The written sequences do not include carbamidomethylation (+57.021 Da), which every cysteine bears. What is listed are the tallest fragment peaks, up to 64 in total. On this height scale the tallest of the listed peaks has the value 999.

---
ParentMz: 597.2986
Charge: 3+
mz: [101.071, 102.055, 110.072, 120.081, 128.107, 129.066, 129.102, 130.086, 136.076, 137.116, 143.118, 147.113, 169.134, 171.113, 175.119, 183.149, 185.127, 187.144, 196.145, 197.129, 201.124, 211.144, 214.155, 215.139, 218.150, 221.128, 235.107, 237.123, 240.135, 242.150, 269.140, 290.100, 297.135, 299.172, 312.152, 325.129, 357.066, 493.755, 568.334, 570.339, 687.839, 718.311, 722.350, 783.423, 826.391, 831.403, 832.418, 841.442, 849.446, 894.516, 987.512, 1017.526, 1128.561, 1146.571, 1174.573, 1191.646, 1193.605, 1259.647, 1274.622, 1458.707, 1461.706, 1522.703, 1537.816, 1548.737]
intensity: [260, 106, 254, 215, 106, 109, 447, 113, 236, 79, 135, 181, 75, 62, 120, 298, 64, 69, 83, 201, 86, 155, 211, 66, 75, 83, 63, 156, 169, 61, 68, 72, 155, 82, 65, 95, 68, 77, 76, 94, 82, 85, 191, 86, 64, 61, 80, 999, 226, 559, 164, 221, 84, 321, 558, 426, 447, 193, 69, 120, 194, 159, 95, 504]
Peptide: QISSDLEAYSQHAGRK - near certain
PTMs: none; Molecular formula: C75H120N24O27; Calculated monoisotopic mass: 1788.8755 Da; Bonds covered: 10 of 15; Protein: Centromere protein T (CENPT, F1NPG5); Protein positions: 571-586; Protein's organism: Gallus gallus; Residues the ladder does not order: A8-Y9, S10-Q11, H12-R15
Fragment matches:
a1 101.071
Imm-E 102.055
Imm-H 110.072
y1-H2O 129.102
y1-NH3 130.086
Imm-Y 136.076
y1 147.113
a2 214.155
b2 242.150
int. SSD 290.100
b3-NH3 312.152
y5 568.334
y12^2 687.839
y13-H2O^2 722.350
y7 783.423
b8-H2O 826.391
y15^2 831.403
y9 1017.526
y10-H2O 1128.561
y10 1146.571
y11 1259.647
y13 1461.706
y14 1548.737

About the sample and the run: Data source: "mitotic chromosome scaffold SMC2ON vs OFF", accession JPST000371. The analysed material came from Gallus gallus. The study compares the protein composition of mitotic chromosome scaffolds from chicken cells with the condensin subunit SMC2 switched on or off. It uses SILAC labelling so that both conditions are mixed and quantified within the same runs. The proteins underwent trypsin digestion. For these measurements the instrument was LTQ Orbitrap Velos.